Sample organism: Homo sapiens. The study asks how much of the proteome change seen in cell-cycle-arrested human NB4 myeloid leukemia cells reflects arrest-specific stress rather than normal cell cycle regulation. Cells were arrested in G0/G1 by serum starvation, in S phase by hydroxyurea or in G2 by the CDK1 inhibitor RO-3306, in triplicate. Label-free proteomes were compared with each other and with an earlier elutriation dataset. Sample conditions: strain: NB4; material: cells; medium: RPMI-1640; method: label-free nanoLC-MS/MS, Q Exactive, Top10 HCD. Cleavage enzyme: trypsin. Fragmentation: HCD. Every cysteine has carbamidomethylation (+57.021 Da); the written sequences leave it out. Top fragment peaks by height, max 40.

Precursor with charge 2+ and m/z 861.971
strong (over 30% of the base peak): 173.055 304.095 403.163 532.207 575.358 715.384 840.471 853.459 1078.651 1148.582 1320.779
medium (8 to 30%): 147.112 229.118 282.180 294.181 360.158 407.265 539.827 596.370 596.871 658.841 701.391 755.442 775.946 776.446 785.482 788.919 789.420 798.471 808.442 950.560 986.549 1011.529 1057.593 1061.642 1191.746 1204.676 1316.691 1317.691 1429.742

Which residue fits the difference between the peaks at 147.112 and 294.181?
The gap comes to 147.069. The residue that fits is phenylalanine (F), residue mass 147.068.

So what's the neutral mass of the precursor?
1721.927 Da, found by subtracting 1.00728 from the m/z and multiplying the difference by 2.

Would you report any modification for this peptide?
Yes, this peptide carries carbamylation on the N-terminus.

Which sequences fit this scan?
[Carbamyl]-EMVELPLRHPALFK (confidence 0.99)

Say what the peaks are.
y(1) at 147.112 | y(2) at 294.181 | y(3) at 407.265 | y(5) at 575.358 | y(9) at 1078.651 | y(9) 2+ at 539.827 | y(10) at 1191.746 | y(10) 2+ at 596.370 | y(11) at 1320.779 | y(13) 2+ at 775.946 | b(1) at 173.055 | b(2) at 304.095 | b(3) at 403.163 | b(4) at 532.207 | b(8) at 1011.529 | b(9) at 1148.582 | b(11) at 1316.691 | b(11) 2+ at 658.841 | b(12) 2+ at 715.384 | b(13) 2+ at 788.919 | parent-NH3 2+ at 853.459 | internal VE at 229.118 | internal PAL at 282.180 | internal MVE at 360.158 | y(10) 2+ isotope at 596.871 | y(13) 2+ isotope at 776.446 | b(13) 2+ isotope at 789.420 | b(11) isotope at 1317.691

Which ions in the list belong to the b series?
b1, b2, b3, b4, b8, b9, b11, b12 and b13.